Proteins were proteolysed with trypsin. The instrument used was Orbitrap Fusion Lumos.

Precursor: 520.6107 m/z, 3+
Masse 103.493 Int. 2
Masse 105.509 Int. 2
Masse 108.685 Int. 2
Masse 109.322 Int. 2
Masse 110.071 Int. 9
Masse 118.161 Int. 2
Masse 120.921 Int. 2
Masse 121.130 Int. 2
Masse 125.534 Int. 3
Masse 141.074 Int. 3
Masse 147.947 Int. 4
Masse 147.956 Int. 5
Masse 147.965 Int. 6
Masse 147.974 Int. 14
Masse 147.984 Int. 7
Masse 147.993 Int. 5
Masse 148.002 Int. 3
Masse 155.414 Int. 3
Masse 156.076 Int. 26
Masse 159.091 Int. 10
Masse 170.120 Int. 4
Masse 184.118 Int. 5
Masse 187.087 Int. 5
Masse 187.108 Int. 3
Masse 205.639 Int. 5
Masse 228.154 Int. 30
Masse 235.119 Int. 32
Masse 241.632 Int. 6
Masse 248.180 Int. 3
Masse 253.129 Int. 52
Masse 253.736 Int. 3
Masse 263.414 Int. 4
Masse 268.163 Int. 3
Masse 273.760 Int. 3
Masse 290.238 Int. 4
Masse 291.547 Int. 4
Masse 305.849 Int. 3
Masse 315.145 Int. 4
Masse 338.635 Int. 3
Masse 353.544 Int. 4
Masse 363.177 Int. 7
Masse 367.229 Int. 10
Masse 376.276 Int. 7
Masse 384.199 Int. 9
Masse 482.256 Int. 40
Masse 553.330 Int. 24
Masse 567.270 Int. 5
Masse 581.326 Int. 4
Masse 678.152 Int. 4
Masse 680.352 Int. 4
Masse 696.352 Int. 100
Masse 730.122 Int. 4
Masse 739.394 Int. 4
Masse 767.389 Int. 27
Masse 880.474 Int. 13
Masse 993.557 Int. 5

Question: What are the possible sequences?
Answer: (tmt)-HDVDALLWQPH
Estimated confidence: confident, 99%

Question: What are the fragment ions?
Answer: immonium H 110.071 | y1 156.076 | immonium W 159.091 | b1(2+) 184.118 | y2-H2O 235.119 | b2(2+) 241.632 | y2 253.129 | internal WQ 315.145 | y3-H2O 363.177 | b1 367.229 | b5(2+) 384.199 | b2 482.256 | a3 553.330 | y4 567.270 | b3 581.326 | y5 680.352 | b4 696.352 | a5 739.394 | b5 767.389 | b6 880.474 | b7 993.557

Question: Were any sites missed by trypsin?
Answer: Zero.

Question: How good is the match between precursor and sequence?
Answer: The calculated value is m/z 520.6104, and the resulting error is +0.5 ppm.